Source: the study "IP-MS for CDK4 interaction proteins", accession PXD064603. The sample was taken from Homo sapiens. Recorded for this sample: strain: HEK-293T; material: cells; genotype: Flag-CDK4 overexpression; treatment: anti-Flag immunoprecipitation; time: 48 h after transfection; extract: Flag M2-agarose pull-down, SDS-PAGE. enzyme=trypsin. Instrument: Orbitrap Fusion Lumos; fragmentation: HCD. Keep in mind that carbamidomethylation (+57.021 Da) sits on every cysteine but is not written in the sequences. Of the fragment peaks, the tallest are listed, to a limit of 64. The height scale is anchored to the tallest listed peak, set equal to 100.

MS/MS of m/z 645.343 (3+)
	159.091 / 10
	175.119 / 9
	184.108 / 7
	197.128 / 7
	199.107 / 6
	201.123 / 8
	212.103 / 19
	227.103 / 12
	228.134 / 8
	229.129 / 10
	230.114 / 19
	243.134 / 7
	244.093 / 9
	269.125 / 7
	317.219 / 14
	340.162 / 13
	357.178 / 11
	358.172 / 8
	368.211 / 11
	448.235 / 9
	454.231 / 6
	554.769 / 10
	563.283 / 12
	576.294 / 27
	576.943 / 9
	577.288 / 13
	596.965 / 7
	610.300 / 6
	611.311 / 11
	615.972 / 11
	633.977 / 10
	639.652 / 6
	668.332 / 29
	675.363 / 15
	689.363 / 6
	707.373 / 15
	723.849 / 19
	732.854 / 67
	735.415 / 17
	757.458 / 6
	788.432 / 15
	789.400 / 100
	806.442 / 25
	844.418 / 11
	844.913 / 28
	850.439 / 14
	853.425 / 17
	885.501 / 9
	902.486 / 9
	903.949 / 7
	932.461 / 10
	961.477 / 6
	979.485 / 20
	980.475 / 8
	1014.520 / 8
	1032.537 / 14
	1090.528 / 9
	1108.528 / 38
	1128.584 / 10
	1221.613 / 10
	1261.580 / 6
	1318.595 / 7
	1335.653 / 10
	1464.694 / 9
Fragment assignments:
175.12  y1 +R
448.24  y3 +CL
576.29  y4 +Q
675.36  y5 +V
789.40  y6 +N
902.49  y7 +L
1128.58  y9 +PE
707.37  b6
806.44  b7 +V
1032.54  b9 +PE
689.36  b6-H2O
788.43  b7-H2O
1014.52  b9-H2O
201.12  a2
357.18  internal-ELN
454.23  internal-PELN
Matches:
- EVLEHVVPELNVQCLR (99%)
Elemental formula: C84H140N24O26S | Theoretical neutral mass: 1933.0091 Da | Share of listed intensity explained: 32% | Cleavages seen: 8 of 15 | Protein match: Signal-induced proliferation-associated 1-like protein 1 (SIPA1L1, O43166) | Taxon: Homo sapiens